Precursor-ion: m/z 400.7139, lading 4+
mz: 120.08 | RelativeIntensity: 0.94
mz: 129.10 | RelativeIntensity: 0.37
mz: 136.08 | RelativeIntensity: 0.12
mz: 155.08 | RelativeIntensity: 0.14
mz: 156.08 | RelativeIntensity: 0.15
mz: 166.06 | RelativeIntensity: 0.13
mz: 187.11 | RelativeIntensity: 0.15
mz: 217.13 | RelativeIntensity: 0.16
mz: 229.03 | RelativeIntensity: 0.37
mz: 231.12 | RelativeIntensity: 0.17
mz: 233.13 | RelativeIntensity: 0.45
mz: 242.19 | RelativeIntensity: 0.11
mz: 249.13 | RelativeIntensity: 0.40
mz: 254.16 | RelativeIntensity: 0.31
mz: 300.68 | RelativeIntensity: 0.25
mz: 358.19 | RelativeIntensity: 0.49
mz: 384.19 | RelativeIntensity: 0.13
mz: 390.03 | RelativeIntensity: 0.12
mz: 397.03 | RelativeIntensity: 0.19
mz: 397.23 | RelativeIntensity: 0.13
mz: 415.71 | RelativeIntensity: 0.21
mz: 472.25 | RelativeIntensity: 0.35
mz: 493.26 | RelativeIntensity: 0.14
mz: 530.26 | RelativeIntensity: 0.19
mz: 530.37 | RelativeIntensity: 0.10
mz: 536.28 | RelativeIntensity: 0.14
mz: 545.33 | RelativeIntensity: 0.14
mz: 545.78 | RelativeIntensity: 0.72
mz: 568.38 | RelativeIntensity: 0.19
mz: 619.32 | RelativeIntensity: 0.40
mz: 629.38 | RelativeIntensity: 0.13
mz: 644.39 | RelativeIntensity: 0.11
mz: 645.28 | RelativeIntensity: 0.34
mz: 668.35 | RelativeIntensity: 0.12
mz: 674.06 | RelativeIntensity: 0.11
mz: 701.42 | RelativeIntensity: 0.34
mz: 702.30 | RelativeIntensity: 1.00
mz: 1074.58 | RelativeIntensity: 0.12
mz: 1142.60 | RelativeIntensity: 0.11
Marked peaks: 187.11 y2 +PA, 300.68 y5²⁺ +RRT, 358.19 y6²⁺ +D, 415.71 y7²⁺ +D, 472.25 y8²⁺ +L, 545.78 y9²⁺ +F, 619.32 y10²⁺ +F, 249.13 b2-NH3, 493.26 b4-NH3, 120.08 immonium F
Possible peptides:
  KHPFFLDDRRTPA (prob. 0.99)
PTMs: none
Monoisotopic mass: 1598.8318 Da
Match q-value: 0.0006
Protein's organism: Homo sapiens
Residues whose order the peaks leave open: K1-P3, R9-T11, P12-A13

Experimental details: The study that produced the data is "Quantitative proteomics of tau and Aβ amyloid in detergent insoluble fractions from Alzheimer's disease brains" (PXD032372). Species sampled: Homo sapiens. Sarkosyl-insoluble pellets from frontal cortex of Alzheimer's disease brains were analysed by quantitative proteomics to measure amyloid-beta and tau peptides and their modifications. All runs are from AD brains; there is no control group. The sample: material: frontal cortex; clinical group: Alzheimer's disease. enzyme=Lys-N. Instrument = Orbitrap Eclipse; fragmentation = HCD.